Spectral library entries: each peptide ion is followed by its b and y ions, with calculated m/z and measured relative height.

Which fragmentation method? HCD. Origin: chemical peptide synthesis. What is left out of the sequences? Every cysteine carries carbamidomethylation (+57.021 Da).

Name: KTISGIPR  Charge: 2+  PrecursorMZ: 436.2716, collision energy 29
[175.1190, 6] "y1"
[230.1499, 10] "b2"
[272.1717, 10] "y2"
[343.2340, 4] "b3"
[385.2558, 2] "y3"
[442.2773, 16] "y4"
[487.2875, 1] "b5"
[529.3093, 58] "y5"
[600.3715, 3] "b6"
[642.3933, 83] "y6"
[743.4410, 100] "y7"

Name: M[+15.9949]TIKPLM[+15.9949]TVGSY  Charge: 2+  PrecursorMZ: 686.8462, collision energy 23
[182.0812, 90] "y1"
[249.0903, 44] "b2"
[269.1132, 84] "y2"
[326.1347, 100] "y3"
[362.1744, 38] "b3"
[424.2245, 15] "b7++"
[425.2031, 13] "y4"
[474.7483, 51] "b8++"
[490.2694, 20] "b4"
[524.2825, 41] "b9++"
[526.2507, 30] "y5"
[552.7932, 49] "b10++"
[596.3093, 71] "b11++"
[847.4416, 33] "b7"
[883.4230, 30] "y8"
[948.4893, 36] "b8"
[1011.5179, 20] "y9"
[1047.5577, 100] "b9"
[1104.5792, 39] "b10"
[1124.6021, 11] "y10"

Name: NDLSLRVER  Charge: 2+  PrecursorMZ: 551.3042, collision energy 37
[175.1190, 33] "y1"
[230.0771, 28] "b2"
[280.1692, 1] "y4++"
[304.1616, 3] "y2"
[336.7112, 2] "y5++"
[343.1612, 7] "b3"
[380.2272, 5] "y6++"
[403.2299, 8] "y3"
[430.1932, 3] "b4"
[436.7693, 100] "y7++"
[494.2827, 4] "y8++"
[759.4471, 2] "y6"
[798.4468, 1] "b7"
[927.4894, 8] "b8"

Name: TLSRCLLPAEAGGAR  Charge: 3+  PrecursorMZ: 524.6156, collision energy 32
[175.1190, 4] "y1"
[215.1390, 5] "b2"
[303.1775, 2] "y3"
[309.6550, 3] "b5++"
[360.1990, 16] "y4"
[364.6879, 36] "y8++"
[366.1971, 6] "b6++"
[422.7391, 4] "b7++"
[431.2361, 26] "y5"
[458.2722, 2] "b4"
[560.2787, 28] "y6"
[618.3028, 7] "b5"
[631.3158, 27] "y7"
[679.3539, 14] "y13++"
[728.3686, 100] "y8"
[731.3868, 41] "b6"
[735.8959, 1] "y14++"
[844.4709, 51] "b7"
[1012.5608, 3] "b9"

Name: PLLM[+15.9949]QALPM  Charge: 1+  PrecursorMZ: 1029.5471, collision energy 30
[211.1441, 17] "b2"
[247.1111, 20] "y2"
[324.2282, 27] "b3"
[471.2636, 43] "b4"
[599.3221, 36] "b5"
[670.3593, 100] "b6"
[783.4433, 41] "b7"

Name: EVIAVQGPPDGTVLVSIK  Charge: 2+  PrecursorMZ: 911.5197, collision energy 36
[147.1128, 15] "y1"
[229.1183, 100] "b2"
[260.1969, 8] "y2"
[342.2024, 59] "b3"
[347.2289, 26] "y3"
[413.2395, 56] "b4"
[446.2973, 19] "y4"
[512.3079, 6] "b5"
[559.3813, 23] "y5"
[563.3293, 13] "y11++"
[658.4498, 6] "y6"
[697.3879, 6] "b7"
[816.5189, 20] "y8"
[931.5459, 5] "y9"
[1028.5986, 15] "y10"
[1125.6514, 41] "y11"
[1182.6729, 31] "y12"
[1310.7314, 4] "y13"

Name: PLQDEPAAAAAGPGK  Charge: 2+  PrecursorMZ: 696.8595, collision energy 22
[211.1441, 19] "b2"
[301.1870, 7] "y3"
[339.2027, 31] "b3"
[358.2085, 13] "y4"
[405.7271, 2] "y10++"
[429.2456, 10] "y5"
[454.2296, 25] "b4"
[500.2827, 11] "y6"
[571.3198, 8] "y7"
[583.2722, 64] "b5"
[591.7911, 37] "y13++"
[642.3569, 6] "y8"
[648.3331, 12] "y14++"
[680.3250, 2] "b6"
[713.3940, 4] "y9"
[751.3621, 3] "b7"
[810.4468, 100] "y10"
[822.3992, 5] "b8"
[893.4363, 4] "b9"
[939.4894, 23] "y11"
[964.4734, 5] "b10"
[1035.5105, 8] "b11"
[1054.5164, 31] "y12"
[1092.5320, 5] "b12"
[1182.5750, 25] "y13"
[1295.6591, 2] "y14"

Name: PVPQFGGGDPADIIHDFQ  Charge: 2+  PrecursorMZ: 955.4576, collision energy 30
[147.0764, 11] "y1"
[197.1284, 17] "b2"
[294.1448, 6] "y2"
[294.1812, 2] "b3"
[409.1718, 3] "y3"
[422.2398, 6] "b4"
[546.2307, 59] "y4"
[569.3082, 6] "b5"
[626.3297, 4] "b6"
[744.8413, 3] "y14++"
[772.3988, 12] "y6"
[808.8888, 4] "b16++"
[855.3995, 7] "b9"
[857.3970, 100] "y16++"
[887.4258, 5] "y7"
[906.9312, 6] "y17++"
[958.4629, 2] "y8"
[1055.5156, 62] "y9"
[1138.5164, 3] "b12"
[1170.5426, 4] "y10"
[1227.5641, 5] "y11"
[1251.6005, 2] "b13"
[1284.5854, 7] "y12"
[1341.6069, 22] "y13"
[1364.6844, 2] "b14"
[1488.6754, 24] "y14"
[1713.7867, 4] "y16"

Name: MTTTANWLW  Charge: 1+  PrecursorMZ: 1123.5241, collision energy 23
[318.1812, 4] "y2"
[435.1908, 2] "b4"
[504.2605, 5] "y3"
[506.2279, 8] "b5"
[618.3035, 18] "y4"
[620.2708, 29] "b6"
[689.3406, 8] "y5"
[790.3882, 11] "y6"
[806.3502, 93] "b7"
[891.4359, 27] "y7"
[919.4342, 100] "b8"

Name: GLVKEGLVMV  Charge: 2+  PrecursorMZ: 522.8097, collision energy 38
[118.0863, 61] "y1"
[171.1128, 26] "b2"
[249.1267, 76] "y2"
[270.1812, 24] "b3"
[398.2762, 10] "b4"
[527.3188, 100] "b5"
[584.3402, 21] "b6"
[697.4243, 64] "b7"
[775.4382, 5] "y7"
[796.4927, 39] "b8"